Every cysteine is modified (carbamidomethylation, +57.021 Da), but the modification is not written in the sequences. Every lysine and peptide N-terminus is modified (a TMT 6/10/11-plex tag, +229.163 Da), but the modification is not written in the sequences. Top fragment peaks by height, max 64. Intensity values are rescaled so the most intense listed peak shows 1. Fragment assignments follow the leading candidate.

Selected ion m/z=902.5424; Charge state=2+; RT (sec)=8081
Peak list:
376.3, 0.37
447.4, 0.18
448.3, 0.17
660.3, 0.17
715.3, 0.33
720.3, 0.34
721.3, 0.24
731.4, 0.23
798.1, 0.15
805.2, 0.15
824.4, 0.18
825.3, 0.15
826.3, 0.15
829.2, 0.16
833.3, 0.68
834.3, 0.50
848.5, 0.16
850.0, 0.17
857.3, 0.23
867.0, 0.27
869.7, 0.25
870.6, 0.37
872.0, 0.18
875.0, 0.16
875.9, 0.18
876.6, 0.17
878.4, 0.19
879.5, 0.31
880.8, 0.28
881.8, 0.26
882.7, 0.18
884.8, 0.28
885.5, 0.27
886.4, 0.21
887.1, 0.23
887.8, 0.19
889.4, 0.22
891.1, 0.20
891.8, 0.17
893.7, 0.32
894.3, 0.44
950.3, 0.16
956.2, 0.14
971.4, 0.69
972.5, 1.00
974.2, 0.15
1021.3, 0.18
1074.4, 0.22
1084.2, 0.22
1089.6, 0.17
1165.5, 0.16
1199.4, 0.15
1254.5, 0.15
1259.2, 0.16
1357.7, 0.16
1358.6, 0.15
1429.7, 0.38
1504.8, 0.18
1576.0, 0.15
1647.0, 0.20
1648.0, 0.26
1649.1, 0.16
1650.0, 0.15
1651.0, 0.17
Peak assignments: 376.3 is y1 +K, 660.3 is y4 +NVA, 971.4 is y7 +PTL, 720.3 is b5, 833.3 is b6 +L, 1357.7 is b11, 857.3 is y6-17, 893.7 is precursor-18^2, 894.3 is precursor-17^2, 1358.6 is b11 isotope
Call: AFASNLPTLNVAK
Confidence: very high
Formula: C77[13C]8H140N18[15N]2O22 | Intensity explained: 23% | Taxon: Homo sapiens | Precursor neutral mass: 1803.070 Da

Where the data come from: In terms of species, the sample is from Homo sapiens. Recorded for this sample: run type: fraction series; material: hiPSC-derived pancreatic endocrine cells and adult pancreatic islets (mixed in TMT pool); extract: basic pH reversed-phase peptide fraction. The digesting enzyme was trypsin. Data were collected with CID fragmentation on Orbitrap Fusion. MS2 resolution: low (0.5 m/z tolerance).